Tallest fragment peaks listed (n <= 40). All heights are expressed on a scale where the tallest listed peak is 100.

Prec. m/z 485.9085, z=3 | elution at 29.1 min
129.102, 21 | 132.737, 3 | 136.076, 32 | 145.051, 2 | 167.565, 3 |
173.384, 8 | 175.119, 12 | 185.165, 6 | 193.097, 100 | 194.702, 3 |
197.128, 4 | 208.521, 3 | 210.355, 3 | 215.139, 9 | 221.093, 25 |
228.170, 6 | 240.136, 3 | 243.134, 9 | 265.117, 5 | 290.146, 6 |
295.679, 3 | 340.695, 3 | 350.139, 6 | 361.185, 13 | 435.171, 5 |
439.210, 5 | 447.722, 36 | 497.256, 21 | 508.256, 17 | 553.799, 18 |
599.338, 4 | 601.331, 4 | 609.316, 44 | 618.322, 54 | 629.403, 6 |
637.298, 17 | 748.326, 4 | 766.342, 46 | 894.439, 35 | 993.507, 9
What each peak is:
- 175.119: y1
- 290.146: y2
- 361.185: y3
- 508.256: y4
- 637.298: y5
- 766.342: y6
- 894.439: y7
- 447.722: y7(2+)
- 993.507: y8
- 497.256: y8(2+)
- 553.799: y9(2+)
- 618.322: y10(2+)
- 221.093: b2
- 350.139: b3
- 748.326: y6-H2O
- 439.210: y7-NH3(2+)
- 609.316: y10-H2O(2+)
- 193.097: a2
- 215.139: int(EL-CO)
- 228.170: int(VK)
- 243.134: int(EL)
- 136.076: immonium Y
Shortlist:
- GYELVKEEFADR, 99%
Chemical formula: C65H98N16O22
Precursor mass error: -0.3 ppm
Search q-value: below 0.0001
From protein: Isocitrate dehydrogenase [NADP] (icd2, A0A0D8FUQ2)
Protein's organism: Ferrimicrobium acidiphilum
Precursor neutral mass: 1454.704 Da
Termini: one end was not made by the enzyme

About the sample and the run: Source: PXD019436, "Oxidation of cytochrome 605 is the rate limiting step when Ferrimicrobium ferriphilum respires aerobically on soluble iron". The sample comes from Ferrimicrobium acidiphilum DSM 19497. Conditions of this sample: strain: DSM 19497; material: cells. Cleaved with trypsin. Acquired on Orbitrap Fusion with HCD.